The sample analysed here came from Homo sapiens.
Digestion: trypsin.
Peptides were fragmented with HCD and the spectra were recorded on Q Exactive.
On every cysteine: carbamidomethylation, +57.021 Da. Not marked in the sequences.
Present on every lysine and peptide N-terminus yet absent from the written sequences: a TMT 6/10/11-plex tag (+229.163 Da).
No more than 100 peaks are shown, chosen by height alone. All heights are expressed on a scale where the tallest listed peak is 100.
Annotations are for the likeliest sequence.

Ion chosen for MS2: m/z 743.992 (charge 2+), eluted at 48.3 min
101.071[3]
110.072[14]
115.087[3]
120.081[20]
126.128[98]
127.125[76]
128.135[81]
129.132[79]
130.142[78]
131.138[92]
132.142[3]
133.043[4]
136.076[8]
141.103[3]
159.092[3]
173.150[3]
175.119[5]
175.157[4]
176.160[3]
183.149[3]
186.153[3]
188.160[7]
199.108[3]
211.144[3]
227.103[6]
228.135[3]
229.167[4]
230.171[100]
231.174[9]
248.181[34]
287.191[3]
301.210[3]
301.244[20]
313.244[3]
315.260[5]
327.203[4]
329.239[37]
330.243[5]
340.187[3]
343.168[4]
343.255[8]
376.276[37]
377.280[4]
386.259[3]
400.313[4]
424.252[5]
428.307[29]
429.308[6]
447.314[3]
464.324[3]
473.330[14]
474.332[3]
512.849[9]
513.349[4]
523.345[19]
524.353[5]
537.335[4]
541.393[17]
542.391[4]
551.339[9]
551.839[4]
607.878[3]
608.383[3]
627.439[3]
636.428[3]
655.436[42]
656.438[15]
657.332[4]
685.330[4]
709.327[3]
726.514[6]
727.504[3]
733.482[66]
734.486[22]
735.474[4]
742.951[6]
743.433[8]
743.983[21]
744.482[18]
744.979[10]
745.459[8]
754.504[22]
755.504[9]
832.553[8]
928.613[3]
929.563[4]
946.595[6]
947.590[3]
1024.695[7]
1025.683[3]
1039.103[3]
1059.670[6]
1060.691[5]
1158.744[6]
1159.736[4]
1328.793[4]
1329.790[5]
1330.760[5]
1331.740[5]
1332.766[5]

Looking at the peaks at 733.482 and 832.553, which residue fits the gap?
Peak-to-peak difference 99.071; matches valine (V), residue mass 99.068.

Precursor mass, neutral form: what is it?
1485.969 Da [(m/z − 1.00728) × 2].

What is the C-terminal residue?
Lysine, i.e. K.

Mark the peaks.
376.28 -> y1 +K; 523.35 -> y2 +F; 636.43 -> y3 +I; 733.48 -> y4 +P; 832.55 -> y5 +V; 946.60 -> y6 +N; 1059.67 -> y7 +I; 1158.74 -> y8 +V; 329.24 -> b1 +V; 428.31 -> b2 +V; 541.39 -> b3 +I; 655.44 -> b4 +N; 754.50 -> b5 +V; 929.56 -> y6-NH3; 301.24 -> a1; 400.31 -> a2; 627.44 -> a4; 726.51 -> a5; 735.47 -> parent-NH3^2; 183.15 -> int PI-CO; 211.14 -> int PI; 228.14 -> int IN; 327.20 -> int VIN; 120.08 -> imm(F); 230.17 -> whole tag; 126.13 -> tag reporter; 127.13 -> tag reporter; 128.14 -> tag reporter; 129.13 -> tag reporter; 130.14 -> tag reporter; 131.14 -> tag reporter; 132.14 -> tag reporter isotope; 231.17 -> whole tag isotope; 330.24 -> b1 isotope; 377.28 -> y1 isotope; 429.31 -> b2 isotope; 524.35 -> y2 isotope; 542.39 -> b3 isotope; 656.44 -> b4 isotope; 734.49 -> y4 isotope; 755.50 -> b5 isotope

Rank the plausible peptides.
VVINVPIFK (confidence 99%)